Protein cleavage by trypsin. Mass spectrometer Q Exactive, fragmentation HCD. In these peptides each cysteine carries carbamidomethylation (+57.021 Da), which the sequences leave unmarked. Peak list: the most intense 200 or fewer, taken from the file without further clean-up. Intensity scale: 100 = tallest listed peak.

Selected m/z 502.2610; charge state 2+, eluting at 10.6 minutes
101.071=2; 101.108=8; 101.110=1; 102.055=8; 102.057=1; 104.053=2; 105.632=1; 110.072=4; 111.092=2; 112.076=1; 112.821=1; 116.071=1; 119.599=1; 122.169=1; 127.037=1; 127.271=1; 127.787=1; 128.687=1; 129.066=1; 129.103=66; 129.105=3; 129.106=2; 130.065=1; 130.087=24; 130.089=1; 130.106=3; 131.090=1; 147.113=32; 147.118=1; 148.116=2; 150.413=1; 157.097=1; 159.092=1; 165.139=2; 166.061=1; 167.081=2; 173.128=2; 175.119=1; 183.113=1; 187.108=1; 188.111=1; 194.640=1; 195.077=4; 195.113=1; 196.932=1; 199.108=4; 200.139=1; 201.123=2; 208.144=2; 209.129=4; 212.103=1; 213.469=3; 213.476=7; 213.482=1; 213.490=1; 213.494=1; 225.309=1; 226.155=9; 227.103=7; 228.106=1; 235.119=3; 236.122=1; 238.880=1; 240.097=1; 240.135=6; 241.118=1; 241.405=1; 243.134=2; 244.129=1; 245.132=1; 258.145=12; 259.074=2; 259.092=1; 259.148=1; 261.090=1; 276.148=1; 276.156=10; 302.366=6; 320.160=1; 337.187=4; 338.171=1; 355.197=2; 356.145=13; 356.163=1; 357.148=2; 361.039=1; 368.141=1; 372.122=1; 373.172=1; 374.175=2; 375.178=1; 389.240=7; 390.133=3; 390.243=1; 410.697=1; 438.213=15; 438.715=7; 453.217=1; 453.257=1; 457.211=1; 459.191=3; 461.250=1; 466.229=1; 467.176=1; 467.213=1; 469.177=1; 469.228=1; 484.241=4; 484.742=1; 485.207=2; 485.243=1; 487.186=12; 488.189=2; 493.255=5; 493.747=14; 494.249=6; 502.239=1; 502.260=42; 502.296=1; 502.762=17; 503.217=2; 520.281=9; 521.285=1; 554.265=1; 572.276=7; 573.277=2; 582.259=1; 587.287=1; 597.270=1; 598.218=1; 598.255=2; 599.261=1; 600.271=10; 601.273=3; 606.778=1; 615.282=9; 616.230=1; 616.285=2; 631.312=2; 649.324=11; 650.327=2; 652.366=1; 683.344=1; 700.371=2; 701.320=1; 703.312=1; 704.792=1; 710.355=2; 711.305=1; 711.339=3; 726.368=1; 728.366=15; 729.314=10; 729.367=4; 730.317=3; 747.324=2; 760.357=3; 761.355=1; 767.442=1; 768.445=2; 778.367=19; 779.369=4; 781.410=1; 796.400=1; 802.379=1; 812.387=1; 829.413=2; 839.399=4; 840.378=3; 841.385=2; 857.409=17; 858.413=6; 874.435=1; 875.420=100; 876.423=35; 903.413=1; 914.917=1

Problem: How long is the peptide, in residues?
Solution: Length: 8 residues.

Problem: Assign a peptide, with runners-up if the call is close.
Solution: KPEEMLEK (0.99)

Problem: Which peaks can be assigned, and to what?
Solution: 147.113 y1, 276.156 y2, 389.240 y3, 520.281 y4, 649.324 y5, 778.367 y6, 875.420 y7, 438.213 y7++, 226.155 b2, 355.197 b3, 484.241 b4, 615.282 b5, 728.366 b6, 857.409 b7, 129.103 y1-H2O, 130.087 y1-NH3, 258.145 y2-H2O, 631.312 y5-H2O, 760.357 y6-H2O, 208.144 b2-H2O, 209.129 b2-NH3, 337.187 b3-H2O, 338.171 b3-NH3, 466.229 b4-H2O, 467.213 b4-NH3, 597.270 b5-H2O, 598.255 b5-NH3, 710.355 b6-H2O, 711.339 b6-NH3, 839.399 b7-H2O, 840.378 b7-NH3, 101.108 a1, 587.287 a5, 700.371 a6, 829.413 a7, 493.255 parent-H2O++, 493.747 parent-NH3++, 502.260 parent++, 199.108 int PE-CO, 227.103 int PE, 243.134 int LE, 245.132 int ML, 259.092 int EE, 261.090 int EM, 356.145 int PEE, 356.163 int EML-H2O, 372.122 int EEM-H2O, 374.175 int EML, 390.133 int EEM, 487.186 int PEEM, 503.217 int EEML, 600.271 int PEEML, 729.314 int PEEMLE, 102.055 Imm-E, 104.053 Imm-M, 131.090 y1-NH3 isotope, 148.116 y1 isotope, 228.106 int PE isotope, 259.148 y2-H2O isotope, 357.148 int PEE isotope, 375.178 int EML isotope, 390.243 y3 isotope, 438.715 y7++ isotope, 485.243 b4 isotope, 488.189 int PEEM isotope, 494.249 parent-NH3++ isotope, 502.762 parent++ isotope, 521.285 y4 isotope, 599.261 b5-NH3 isotope, 601.273 int PEEML isotope, 616.285 b5 isotope, 650.327 y5 isotope, 729.367 b6 isotope, 730.317 int PEEMLE isotope, 761.355 y6-H2O isotope, 779.369 y6 isotope, 841.385 b7-NH3 isotope, 858.413 b7 isotope, 876.423 y7 isotope

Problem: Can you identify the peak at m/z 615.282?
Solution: m/z 615.282: b5, the first 5 residues (KPEEM), charge 1+.